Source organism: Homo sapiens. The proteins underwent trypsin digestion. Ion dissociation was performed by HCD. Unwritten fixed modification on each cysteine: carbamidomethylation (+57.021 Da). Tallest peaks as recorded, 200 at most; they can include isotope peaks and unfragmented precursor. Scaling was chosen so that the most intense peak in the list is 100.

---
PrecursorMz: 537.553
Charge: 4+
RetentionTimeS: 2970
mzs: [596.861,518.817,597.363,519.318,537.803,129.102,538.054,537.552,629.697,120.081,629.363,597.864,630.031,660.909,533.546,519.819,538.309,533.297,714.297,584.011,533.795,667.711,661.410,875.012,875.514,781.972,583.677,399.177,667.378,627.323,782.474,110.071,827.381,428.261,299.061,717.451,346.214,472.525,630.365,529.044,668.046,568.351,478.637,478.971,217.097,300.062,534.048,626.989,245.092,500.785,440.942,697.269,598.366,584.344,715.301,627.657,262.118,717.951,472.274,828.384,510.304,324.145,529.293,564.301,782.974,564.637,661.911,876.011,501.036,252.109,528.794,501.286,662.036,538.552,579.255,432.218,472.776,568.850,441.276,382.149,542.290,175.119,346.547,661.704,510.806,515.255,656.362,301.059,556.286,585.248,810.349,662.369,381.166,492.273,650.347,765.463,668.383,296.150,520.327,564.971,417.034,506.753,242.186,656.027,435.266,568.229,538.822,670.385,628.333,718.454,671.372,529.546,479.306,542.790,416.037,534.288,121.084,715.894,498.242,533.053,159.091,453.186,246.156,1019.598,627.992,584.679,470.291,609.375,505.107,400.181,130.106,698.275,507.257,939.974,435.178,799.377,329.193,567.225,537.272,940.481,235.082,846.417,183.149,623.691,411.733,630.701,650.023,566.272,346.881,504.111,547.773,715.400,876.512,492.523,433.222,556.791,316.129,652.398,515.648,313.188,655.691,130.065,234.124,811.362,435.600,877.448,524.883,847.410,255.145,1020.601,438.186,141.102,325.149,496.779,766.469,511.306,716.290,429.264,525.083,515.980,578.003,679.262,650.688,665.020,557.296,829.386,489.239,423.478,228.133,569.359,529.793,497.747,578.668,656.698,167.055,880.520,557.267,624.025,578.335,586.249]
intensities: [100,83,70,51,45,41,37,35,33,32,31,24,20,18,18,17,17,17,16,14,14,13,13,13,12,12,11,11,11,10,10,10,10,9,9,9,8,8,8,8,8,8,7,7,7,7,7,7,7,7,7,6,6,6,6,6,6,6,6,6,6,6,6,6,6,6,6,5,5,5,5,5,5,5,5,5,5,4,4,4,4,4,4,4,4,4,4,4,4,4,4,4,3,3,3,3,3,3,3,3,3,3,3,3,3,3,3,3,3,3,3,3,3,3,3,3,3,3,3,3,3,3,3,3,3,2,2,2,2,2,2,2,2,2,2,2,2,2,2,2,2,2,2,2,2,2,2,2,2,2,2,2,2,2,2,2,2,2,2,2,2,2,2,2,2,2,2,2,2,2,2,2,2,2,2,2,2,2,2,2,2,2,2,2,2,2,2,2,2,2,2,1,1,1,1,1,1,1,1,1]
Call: FNHWELKGVPIRLEVGPR (prob. 99%)
Calculated monoisotopic mass: 2146.1800 Da
Explained intensity: 79%
Backbone bonds with an ion: 14 of 17
Taxon: Homo sapiens
Measured neutral mass: 2146.183 Da
What each peak is:
* 175.12 = y1
* 329.19 = y3
* 428.26 = y4
* 670.39 = y6
* 470.29 = y8(2+)
* 518.82 = y9(2+)
* 346.21 = y9(3+)
* 568.35 = y10(2+)
* 596.86 = y11(2+)
* 660.91 = y12(2+)
* 440.94 = y12(3+)
* 717.45 = y13(2+)
* 478.64 = y13(3+)
* 781.97 = y14(2+)
* 875.01 = y15(2+)
* 583.68 = y15(3+)
* 629.36 = y16(3+)
* 472.27 = y16(4+)
* 667.38 = y17(3+)
* 500.79 = y17(4+)
* 262.12 = b2
* 399.18 = b3
* 714.30 = b5
* 827.38 = b6
* 506.75 = b8(2+)
* 556.29 = b9(2+)
* 255.15 = y2-NH3
* 1019.60 = y9-NH3
* 510.30 = y9-NH3(2+)
* 652.40 = y12-NH3(2+)
* 245.09 = b2-NH3
* 381.17 = b3-H2O
* 382.15 = b3-NH3
* 568.23 = b4-NH3
* 697.27 = b5-NH3
* 810.35 = b6-NH3
* 497.75 = b8-H2O(2+)
* 498.24 = b8-NH3(2+)
* 547.77 = b9-NH3(2+)
* 234.12 = a2
* 533.05 = precursor-H2O(4+)
* 533.30 = precursor-NH3(4+)
* 537.55 = precursor(4+)
* 242.19 = internal LK
* 252.11 = internal NH
* 296.15 = internal HW-CO
* 316.13 = internal WE
* 324.15 = internal HW
* 435.18 = internal HWE-H2O
* 438.19 = internal NHW
* 453.19 = internal HWE
* 566.27 = internal HWEL
* 609.38 = internal PIRLE
* 110.07 = immonium H
* 120.08 = immonium F
* 159.09 = immonium W
* 121.08 = immonium F isotope
* 325.15 = internal HW isotope
* 346.55 = y9(3+) isotope
* 346.88 = y9(3+) 2nd isotope
* 400.18 = b3 isotope
* 429.26 = y4 isotope
* 441.28 = y12(3+) isotope
* 472.53 = y16(4+) isotope
* 472.78 = y16(4+) 2nd isotope
* 478.97 = y13(3+) isotope
* 479.31 = y13(3+) 2nd isotope
* 501.04 = y17(4+) isotope
* 501.29 = y17(4+) 2nd isotope
* 507.26 = b8(2+) isotope
* 510.81 = y9-NH3(2+) isotope
* 511.31 = y9-NH3(2+) 2nd isotope
* 519.32 = y9(2+) isotope
* 519.82 = y9(2+) 2nd isotope
* 533.55 = precursor-NH3(4+) isotope
* 533.80 = precursor-NH3(4+) 2nd isotope
* 534.05 = precursor-NH3(4+) 3rd isotope
* 537.80 = precursor(4+) isotope
* 538.05 = precursor(4+) 2nd isotope
* 538.31 = precursor(4+) 3rd isotope
* 556.79 = b9(2+) isotope
* 557.30 = b9(2+) 2nd isotope
* 568.85 = y10(2+) isotope
* 584.01 = y15(3+) isotope
* 584.34 = y15(3+) 2nd isotope
* 584.68 = y15(3+) 3rd isotope
* 597.36 = y11(2+) isotope
* 597.86 = y11(2+) 2nd isotope
* 598.37 = y11(2+) 3rd isotope
* 629.70 = y16(3+) isotope
* 630.03 = y16(3+) 2nd isotope
* 630.37 = y16(3+) 3rd isotope
* 661.41 = y12(2+) isotope
* 661.91 = y12(2+) 2nd isotope
* 667.71 = y17(3+) isotope
* 668.05 = y17(3+) 2nd isotope
* 668.38 = y17(3+) 3rd isotope
* 698.28 = b5-NH3 isotope
* 715.30 = b5 isotope
* 717.95 = y13(2+) isotope
* 718.45 = y13(2+) 2nd isotope
* 782.47 = y14(2+) isotope
* 782.97 = y14(2+) 2nd isotope
* 828.38 = b6 isotope
* 829.39 = b6 2nd isotope
* 875.51 = y15(2+) isotope
* 876.01 = y15(2+) 2nd isotope
* 876.51 = y15(2+) 3rd isotope
* 1020.60 = y9-NH3 isotope